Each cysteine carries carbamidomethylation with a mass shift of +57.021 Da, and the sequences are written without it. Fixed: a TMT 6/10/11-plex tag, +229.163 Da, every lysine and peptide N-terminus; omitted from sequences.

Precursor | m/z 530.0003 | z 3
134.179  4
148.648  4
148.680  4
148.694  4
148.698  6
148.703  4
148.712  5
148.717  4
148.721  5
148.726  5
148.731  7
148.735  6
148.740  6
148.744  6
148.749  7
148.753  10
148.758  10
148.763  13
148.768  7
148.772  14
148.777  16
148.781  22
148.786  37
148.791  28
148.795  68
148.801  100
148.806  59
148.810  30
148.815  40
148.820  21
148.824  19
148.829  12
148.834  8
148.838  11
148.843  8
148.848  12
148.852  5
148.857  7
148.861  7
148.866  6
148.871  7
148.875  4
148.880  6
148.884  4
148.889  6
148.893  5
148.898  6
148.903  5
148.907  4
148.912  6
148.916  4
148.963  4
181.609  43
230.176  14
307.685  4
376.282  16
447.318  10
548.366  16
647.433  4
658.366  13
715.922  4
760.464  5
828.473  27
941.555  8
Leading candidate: IAEDLGLVTAK 0.90
Modified residues: only the fixed ones; Calculated monoisotopic mass: 1586.9649 Da; Precursor mass error: +8.9 ppm; Source protein: tRNA-specific 2-thiouridylase MnmA (mnmA, Q8X735); Location: 181-191; Organism: Escherichia coli; Stretches of unproven order: I1-D4, L5-G6
What each peak is:
* 376.282 = y1
* 447.318 = y2
* 548.366 = y3
* 647.433 = y4
* 658.366 = b4
* 828.473 = b6
* 941.555 = b7

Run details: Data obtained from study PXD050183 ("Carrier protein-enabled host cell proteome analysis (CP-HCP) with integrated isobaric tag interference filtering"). The sample was prepared from Escherichia coli. Recorded for this sample: strain: DH5-alpha; material: cell lysate digest; medium: LB broth. Digestion was done with trypsin. Instrument = Orbitrap Fusion; fragmentation = HCD.